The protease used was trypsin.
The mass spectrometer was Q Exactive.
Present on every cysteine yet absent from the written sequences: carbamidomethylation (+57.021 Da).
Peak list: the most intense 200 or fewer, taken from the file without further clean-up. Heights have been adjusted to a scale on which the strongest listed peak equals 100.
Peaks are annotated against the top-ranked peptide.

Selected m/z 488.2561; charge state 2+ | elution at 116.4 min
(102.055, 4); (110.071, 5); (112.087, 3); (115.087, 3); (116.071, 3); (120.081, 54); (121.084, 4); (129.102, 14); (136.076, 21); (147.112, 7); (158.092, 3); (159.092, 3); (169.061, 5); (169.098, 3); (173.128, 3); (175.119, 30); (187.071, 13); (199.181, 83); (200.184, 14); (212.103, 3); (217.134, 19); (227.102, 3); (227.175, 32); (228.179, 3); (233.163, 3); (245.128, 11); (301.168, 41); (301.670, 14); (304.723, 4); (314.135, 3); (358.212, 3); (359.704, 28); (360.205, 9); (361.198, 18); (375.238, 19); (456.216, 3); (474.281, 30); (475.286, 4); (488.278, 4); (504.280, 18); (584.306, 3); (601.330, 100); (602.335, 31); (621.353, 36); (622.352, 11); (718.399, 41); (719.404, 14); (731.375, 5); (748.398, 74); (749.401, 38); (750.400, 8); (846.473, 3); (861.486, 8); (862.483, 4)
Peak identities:
175.119: y1 +R
361.198: y2 +W
474.281: y3 +L
621.353: y4 +F
718.399: y5 +P
359.704: y5^2
846.473: y7 +GA
187.071: b2 +EG
158.092: y1-NH3
169.061: b2-H2O
102.055: a1
358.212: internal PFL
112.087: immonium R-NH3
120.081: immonium F
159.092: immonium W
121.084: immonium F iso1
360.205: y5^2 iso1
475.286: y3 iso1
622.352: y4 iso1
719.404: y5 iso1
Possible sequences:
* EGAPFLWR | high
Modified residues: none; Precursor mass error: +0.3 ppm; Matched intensity: 34%; Bond coverage: 7 of 7; Observed mass: 974.498 Da; Order not shown by the fragments: none